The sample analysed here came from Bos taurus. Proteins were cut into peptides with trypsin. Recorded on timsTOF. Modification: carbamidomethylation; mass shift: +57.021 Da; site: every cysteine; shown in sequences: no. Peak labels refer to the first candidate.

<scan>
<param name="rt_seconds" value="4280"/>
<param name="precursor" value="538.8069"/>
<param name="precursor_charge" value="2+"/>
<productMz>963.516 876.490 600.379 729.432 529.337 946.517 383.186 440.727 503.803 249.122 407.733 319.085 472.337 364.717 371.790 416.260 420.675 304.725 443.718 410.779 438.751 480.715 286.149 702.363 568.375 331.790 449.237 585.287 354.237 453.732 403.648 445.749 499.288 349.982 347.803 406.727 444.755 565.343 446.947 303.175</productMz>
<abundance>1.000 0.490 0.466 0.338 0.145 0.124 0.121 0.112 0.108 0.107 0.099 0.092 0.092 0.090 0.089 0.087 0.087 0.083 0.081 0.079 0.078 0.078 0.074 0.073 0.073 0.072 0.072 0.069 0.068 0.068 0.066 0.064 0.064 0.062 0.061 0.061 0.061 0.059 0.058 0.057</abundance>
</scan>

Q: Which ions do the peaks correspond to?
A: 303.175 is y2, 416.260 is y3, 529.337 is y4, 600.379 is y5, 729.432 is y6, 876.490 is y7, 438.751 is y7++, 963.516 is y8, 286.149 is y2-NH3

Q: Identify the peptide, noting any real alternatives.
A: ISFEALLQR, confident